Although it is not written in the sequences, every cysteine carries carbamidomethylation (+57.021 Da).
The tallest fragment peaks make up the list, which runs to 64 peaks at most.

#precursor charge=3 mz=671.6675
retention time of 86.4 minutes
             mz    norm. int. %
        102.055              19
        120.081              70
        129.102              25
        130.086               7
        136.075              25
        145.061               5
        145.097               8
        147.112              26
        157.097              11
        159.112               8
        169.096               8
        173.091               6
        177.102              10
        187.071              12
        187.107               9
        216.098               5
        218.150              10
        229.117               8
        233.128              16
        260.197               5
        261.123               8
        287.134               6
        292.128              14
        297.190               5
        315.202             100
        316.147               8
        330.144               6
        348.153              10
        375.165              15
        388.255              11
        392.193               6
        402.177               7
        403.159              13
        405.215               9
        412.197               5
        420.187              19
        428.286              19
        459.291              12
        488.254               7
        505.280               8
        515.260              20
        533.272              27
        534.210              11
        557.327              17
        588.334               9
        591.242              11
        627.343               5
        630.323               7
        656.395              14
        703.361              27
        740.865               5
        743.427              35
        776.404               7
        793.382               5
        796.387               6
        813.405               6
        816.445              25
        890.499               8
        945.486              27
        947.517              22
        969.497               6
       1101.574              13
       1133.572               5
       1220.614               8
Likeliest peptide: QSGFIPYSGEGFSVEIPAK
Confidence in the match: firm
Modifications: none
Formula: C93H137N21O29
Theoretical neutral mass: 2011.9891 Da
Error: -4.2 ppm
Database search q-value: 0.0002
Measured neutral mass: 2011.981 Da
Ions assigned: 102.06 -> Imm-E, 120.08 -> Imm-F, 129.10 -> y1-H2O, 130.09 -> y1-NH3, 136.08 -> Imm-Y, 145.06 -> int SG, 147.11 -> y1, 159.11 -> int SV-CO, 169.10 -> int PA, 187.07 -> int GE, 187.11 -> int SV, 216.10 -> b2, 218.15 -> y2, 229.12 -> int VE, 233.13 -> int PY-CO, 261.12 -> int PY, 292.13 -> int SGF, 297.19 -> y3-H2O, 315.20 -> y3, 316.15 -> int SVE, 330.14 -> int PYS-H2O, 348.15 -> int PYS, 392.19 -> a4, 402.18 -> b4-H2O, 403.16 -> b4-NH3, 405.22 -> int SGFI, 420.19 -> b4, 428.29 -> y4, 515.26 -> b5-H2O, 533.27 -> b5, 557.33 -> y5, 591.24 -> int PYSGEG, 630.32 -> b6, 656.40 -> y6, 740.87 -> y14++, 743.43 -> y7, 793.38 -> b7, 890.50 -> y8, 947.52 -> y9, 1133.57 -> y11, 1220.61 -> y12

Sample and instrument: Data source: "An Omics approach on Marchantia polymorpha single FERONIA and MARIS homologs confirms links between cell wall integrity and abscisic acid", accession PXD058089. Sample origin: Marchantia polymorpha. Recorded for this sample: run type: fraction series; material: thallus with rhizoids; pooled conditions: Tak-1, Tak-2, Mpfer-1, Mpmri-1; extract: strong cation exchange fractionation; fraction: SCX fraction 5. The peptides result from digestion with trypsin. Recorded with HCD fragmentation (instrument: Q Exactive Plus).